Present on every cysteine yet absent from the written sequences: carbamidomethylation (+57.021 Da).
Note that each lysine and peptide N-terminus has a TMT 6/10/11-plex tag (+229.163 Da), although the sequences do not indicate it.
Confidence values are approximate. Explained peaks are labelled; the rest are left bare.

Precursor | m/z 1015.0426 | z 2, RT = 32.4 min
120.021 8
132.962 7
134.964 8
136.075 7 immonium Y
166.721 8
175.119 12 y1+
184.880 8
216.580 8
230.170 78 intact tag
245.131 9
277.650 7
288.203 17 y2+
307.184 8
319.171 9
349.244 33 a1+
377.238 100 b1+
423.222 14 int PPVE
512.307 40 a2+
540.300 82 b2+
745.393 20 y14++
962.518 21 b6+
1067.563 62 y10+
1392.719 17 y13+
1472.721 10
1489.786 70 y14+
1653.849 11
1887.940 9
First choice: FYPPVEPPAAAWGEIR, probability 0.90
Modified residues: only the fixed ones | Elemental formula: C95[13C]4H142N21[15N]O24 | Monoisotopic mass: 2028.0672 Da | Error: +1.7 ppm | Bond coverage: 6 of 15 | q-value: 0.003 | Order not shown by the fragments: P4-E6, P7-E14

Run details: The sample was prepared from Gallus gallus. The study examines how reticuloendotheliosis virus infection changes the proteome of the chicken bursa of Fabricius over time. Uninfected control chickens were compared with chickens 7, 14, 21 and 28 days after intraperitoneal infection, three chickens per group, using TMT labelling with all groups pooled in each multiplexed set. Sample conditions: strain: specific-pathogen-free chicken; material: bursa of Fabricius; fraction: 5. The proteins underwent trypsin digestion. Instrument: Q Exactive Plus; fragmentation: HCD.